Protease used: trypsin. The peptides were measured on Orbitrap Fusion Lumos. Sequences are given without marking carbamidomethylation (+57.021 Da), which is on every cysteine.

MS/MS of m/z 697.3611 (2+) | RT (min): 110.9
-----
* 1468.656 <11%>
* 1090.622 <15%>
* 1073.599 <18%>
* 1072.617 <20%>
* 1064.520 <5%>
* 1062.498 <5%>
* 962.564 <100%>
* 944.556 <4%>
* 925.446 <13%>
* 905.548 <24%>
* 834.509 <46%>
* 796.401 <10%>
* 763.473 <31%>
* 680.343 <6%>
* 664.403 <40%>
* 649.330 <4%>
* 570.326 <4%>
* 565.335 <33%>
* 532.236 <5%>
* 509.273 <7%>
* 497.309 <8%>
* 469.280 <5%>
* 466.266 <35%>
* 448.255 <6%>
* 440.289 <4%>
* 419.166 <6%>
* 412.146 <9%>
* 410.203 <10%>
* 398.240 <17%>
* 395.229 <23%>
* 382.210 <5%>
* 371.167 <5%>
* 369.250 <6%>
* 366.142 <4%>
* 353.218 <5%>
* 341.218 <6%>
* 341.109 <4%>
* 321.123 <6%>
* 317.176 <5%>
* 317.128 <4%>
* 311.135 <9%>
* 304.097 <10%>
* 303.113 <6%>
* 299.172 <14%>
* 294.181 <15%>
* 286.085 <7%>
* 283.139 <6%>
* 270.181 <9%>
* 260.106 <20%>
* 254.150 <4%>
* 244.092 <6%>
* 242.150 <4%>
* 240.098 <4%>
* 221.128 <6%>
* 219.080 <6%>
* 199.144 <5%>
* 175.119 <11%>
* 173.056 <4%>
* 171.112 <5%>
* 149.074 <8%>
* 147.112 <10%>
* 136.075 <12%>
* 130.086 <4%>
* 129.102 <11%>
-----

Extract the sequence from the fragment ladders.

The precursor ion at m/z 697.3611 carries charge 2+, so its neutral mass is 1392.708 Da.

y series, C-terminal end first, starting from the mass of water plus a proton (19.018):
y1 147.112: +128.094 = K
y2 294.181: +147.069 = F
y3 395.229: +101.048 = T
y4 466.266: +71.037 = A
y5 565.335: +99.069 = V
y6 664.403: +99.068 = V
y7 763.473: +99.070 = V
y8 834.509: +71.036 = A
y9 905.548: +71.039 = A
y10 962.564: +57.016 = G
y11 1090.622: +128.058 = Q
Step from the final y ion to the whole peptide (MH+): 303.09 = an open gap

From the N-terminus, the b series, with one proton (1.007) as its origin:
b2 173.056: +172.049 = a gap (could be D + G, in either order)
b3 304.097: +131.041 = M

The steps fix [172.049 Da]MQGAAVVVATFK, where a mass stands for residues that they leave open.

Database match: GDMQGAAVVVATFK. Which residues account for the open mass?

172.049 Da is GD, whose residues add up to 172.048.
Whole peptide: calculated 1392.707 Da, measured 1392.708.

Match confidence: 99%
What each peak is: y1-H2O = 129.102; y1-NH3 = 130.086; y1 = 147.112; internal AV = 171.112; b2 = 173.056; internal VV = 199.144; internal AAV = 242.150; internal MQ = 260.106; internal AVV = 270.181; b3-H2O = 286.085; y2 = 294.181; internal GAAV = 299.172; b3 = 304.097; internal MQG = 317.128; internal AAVV = 341.218; internal AVVV = 369.250; y3 = 395.229; y4-H2O = 448.255; y4 = 466.266; y5 = 565.335; y6 = 664.403; y7 = 763.473; y8 = 834.509; y9 = 905.548; y10-H2O = 944.556; y10 = 962.564; y11-H2O = 1072.617; y11-NH3 = 1073.599; y11 = 1090.622